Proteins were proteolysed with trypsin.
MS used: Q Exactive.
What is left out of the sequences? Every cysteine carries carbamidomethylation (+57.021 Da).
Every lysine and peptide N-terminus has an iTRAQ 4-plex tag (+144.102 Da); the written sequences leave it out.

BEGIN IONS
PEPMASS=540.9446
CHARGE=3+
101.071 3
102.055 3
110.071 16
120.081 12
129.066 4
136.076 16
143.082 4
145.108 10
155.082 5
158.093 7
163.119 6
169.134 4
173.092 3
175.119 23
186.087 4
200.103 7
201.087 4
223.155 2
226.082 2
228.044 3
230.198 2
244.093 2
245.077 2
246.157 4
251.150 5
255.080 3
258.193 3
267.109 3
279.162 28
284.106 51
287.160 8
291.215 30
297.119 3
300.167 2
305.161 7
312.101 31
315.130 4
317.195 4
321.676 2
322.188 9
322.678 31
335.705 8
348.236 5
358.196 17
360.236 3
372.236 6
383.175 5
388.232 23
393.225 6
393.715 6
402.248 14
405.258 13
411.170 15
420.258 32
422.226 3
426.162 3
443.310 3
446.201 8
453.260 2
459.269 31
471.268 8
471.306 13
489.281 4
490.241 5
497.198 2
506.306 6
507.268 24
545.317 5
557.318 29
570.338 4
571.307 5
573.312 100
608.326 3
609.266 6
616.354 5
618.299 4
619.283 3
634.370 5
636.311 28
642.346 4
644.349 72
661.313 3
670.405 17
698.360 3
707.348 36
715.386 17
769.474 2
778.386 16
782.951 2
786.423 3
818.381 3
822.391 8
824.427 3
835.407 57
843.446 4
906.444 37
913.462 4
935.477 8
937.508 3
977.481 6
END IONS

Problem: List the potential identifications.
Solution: TAAANAAAGAAENAFR (0.99)

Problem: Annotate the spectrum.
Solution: 175.119 y1, 322.188 y2, 393.225 y3, 507.268 y4, 636.311 y5, 707.348 y6, 778.386 y7, 835.407 y8, 906.444 y9, 977.481 y10, 246.157 b1, 317.195 b2, 388.232 b3, 459.269 b4, 573.312 b5, 644.349 b6, 715.386 b7, 786.423 b8, 843.446 b9, 158.093 y1-NH3, 305.161 y2-NH3, 490.241 y4-NH3, 618.299 y5-H2O, 619.283 y5-NH3, 818.381 y8-NH3, 698.360 b7-NH3, 360.236 a3, 545.317 a5, 616.354 a6, 101.071 AG-CO internal, 129.066 AG internal, 143.082 AA internal, 173.092 AE-CO internal, 186.087 AN internal, 200.103 AAG internal, 201.087 AE internal, 226.082 EN-H2O internal, 244.093 EN internal, 297.119 AEN-H2O internal, 315.130 AEN internal, 102.055 imm(E), 120.081 imm(F), 145.108 whole tag

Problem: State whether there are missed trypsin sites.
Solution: No site was missed.

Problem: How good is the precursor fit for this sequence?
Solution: The calculated m/z comes out at 540.9452, for an error of -1.1 ppm.

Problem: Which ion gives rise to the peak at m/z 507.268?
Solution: m/z 507.268 represents y4, namely the last 4 residues (NAFR), charge 1+.